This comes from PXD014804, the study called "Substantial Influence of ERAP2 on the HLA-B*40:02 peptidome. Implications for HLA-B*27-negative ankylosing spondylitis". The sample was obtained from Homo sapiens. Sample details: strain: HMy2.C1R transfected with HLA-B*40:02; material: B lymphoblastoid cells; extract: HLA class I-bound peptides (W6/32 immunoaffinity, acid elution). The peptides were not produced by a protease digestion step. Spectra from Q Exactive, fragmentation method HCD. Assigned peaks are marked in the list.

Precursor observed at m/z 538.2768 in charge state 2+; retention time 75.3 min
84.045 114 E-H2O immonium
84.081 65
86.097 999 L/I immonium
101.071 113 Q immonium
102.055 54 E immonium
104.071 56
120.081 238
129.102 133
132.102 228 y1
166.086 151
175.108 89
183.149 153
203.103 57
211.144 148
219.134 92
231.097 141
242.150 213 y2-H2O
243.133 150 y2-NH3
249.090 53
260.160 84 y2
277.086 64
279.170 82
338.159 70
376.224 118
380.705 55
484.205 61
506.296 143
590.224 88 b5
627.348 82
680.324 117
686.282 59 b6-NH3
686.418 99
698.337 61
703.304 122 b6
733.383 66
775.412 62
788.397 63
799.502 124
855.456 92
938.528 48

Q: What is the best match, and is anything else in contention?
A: AENM[Oxidation]QIIQL 0.99

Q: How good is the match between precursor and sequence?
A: Calculated m/z 538.2762 implies an error of +1.0 ppm.

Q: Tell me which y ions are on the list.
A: y1 and y2.

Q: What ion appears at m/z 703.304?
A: m/z: 703.304 | Ion: b6 | Description: the first 6 residues (AENMQI), charge 1+